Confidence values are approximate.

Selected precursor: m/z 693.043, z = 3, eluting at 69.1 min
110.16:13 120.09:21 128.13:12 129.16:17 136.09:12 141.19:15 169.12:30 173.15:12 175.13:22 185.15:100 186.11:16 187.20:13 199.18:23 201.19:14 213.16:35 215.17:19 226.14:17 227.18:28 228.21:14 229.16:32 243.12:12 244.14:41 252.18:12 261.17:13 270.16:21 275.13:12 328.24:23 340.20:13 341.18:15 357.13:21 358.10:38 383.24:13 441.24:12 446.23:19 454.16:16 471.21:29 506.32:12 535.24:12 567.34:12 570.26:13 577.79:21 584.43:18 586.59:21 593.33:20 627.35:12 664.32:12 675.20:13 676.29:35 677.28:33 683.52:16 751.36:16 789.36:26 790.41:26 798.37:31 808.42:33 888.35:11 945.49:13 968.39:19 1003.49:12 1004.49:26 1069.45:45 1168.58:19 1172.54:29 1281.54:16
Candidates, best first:
#1 VLNNEIILVTC(cam)GSAFK(cam)NK, 0.90
PTMs: carbamidomethylation on C11 and carbamidomethylation on K16 | Bond coverage: 14 of 17 | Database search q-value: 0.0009 | Precursor neutral mass: 2076.107 Da
Explained peaks:
185.15 → a2
1069.45 → y9
244.14 → y2-17
213.16 → b2
808.42 → y7
790.41 → y7-18
120.09 → F immonium
593.33 → y4
968.39 → y8
446.23 → y3
1168.58 → y10
129.16 → y1-18
751.36 → y6
683.52 → b6
1281.54 → y11
570.26 → b5
261.17 → y2
535.24 → y9^2
664.32 → y5
243.12 → y2-18
441.24 → b4

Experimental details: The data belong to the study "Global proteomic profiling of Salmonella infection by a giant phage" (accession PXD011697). The sample was taken from Salmonella phage SPN3US. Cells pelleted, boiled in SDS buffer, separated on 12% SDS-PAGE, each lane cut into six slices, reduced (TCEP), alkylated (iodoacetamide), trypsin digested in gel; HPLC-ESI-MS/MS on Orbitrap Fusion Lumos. Enzyme: trypsin. Instrument: Orbitrap Fusion Lumos. Fragment m/z values are accurate only to about 0.5.